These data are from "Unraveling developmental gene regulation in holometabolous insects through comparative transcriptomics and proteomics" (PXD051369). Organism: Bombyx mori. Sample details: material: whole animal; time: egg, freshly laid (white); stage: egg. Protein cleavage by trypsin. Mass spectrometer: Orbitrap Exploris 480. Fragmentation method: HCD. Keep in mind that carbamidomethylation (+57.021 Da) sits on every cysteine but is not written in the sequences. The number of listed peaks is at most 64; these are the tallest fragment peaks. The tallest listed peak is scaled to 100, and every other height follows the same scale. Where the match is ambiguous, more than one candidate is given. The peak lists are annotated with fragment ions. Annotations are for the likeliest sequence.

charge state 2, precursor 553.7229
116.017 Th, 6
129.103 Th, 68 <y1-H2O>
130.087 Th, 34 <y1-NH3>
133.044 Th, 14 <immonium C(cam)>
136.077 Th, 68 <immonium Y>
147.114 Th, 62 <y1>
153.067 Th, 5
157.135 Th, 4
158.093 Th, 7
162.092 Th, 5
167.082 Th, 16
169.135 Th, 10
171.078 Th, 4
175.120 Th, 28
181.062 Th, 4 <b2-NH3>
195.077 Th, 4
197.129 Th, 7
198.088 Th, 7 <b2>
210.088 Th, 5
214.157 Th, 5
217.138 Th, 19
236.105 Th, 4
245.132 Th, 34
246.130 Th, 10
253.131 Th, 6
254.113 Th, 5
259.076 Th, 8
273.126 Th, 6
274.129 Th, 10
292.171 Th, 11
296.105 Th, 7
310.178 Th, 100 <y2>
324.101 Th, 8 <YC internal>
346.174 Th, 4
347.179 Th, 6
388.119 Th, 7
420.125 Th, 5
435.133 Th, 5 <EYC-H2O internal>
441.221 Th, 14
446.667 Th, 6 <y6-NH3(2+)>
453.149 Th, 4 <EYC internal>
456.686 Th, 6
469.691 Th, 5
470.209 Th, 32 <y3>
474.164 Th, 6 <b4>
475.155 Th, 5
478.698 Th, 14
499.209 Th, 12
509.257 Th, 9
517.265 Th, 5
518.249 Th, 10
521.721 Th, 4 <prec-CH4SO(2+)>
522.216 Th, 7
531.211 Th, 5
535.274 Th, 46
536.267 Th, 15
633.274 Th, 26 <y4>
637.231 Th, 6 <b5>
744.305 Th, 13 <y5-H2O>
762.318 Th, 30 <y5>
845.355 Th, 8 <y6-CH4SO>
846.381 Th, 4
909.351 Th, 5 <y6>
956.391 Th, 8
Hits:
- NT[-18.0106]M[+15.9949]EYCYK [90%]
Chemical formula: C47H67N11O16S2
Calculated mass: 1105.4209 Da
Share of listed intensity explained: 55%
Backbone bonds with an ion: 6 of 7
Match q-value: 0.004
Precursor neutral mass: 1105.431 Da
Order not fixed by the main ion series: N1-T2